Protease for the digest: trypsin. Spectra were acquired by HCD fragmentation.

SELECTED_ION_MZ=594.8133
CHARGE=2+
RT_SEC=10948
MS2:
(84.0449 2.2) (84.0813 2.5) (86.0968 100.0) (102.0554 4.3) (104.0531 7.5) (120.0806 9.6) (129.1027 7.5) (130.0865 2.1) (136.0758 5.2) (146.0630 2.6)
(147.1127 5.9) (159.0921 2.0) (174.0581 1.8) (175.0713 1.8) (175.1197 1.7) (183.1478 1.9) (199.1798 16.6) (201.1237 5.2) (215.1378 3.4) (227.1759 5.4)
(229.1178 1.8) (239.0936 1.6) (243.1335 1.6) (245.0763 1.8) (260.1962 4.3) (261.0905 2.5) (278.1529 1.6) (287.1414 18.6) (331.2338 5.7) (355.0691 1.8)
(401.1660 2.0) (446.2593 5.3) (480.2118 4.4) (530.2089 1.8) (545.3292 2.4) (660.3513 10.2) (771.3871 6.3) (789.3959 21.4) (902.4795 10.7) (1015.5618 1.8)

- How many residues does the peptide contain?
  It has 10 residues.

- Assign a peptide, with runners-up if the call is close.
  (ac)-MLIEDVDALK, confident

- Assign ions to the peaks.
  y1 +K 147.1127 | y2 +L 260.1962 | y3 +A 331.2338 | y4 +D 446.2593 | y5 +V 545.3292 | y6 +D 660.3513 | y7 +E 789.3959 | y8 +I 902.4795 | y9 +L 1015.5618 | b1 +(ac)-M 174.0581 | b2 +L 287.1414 | y1-H2O 129.1027 | y1-NH3 130.0865 | y7-H2O 771.3871 | a1 146.0630 | internal-LI-CO 199.1798 | internal-IE-CO 215.1378 | internal-LI 227.1759 | internal-IE 243.1335 | internal-ED 245.0763 | internal-DVDA 401.1660 | imm E-H2O 84.0449 | imm K-NH3 84.0813 | imm L/I 86.0968 | imm E 102.0554 | imm M 104.0531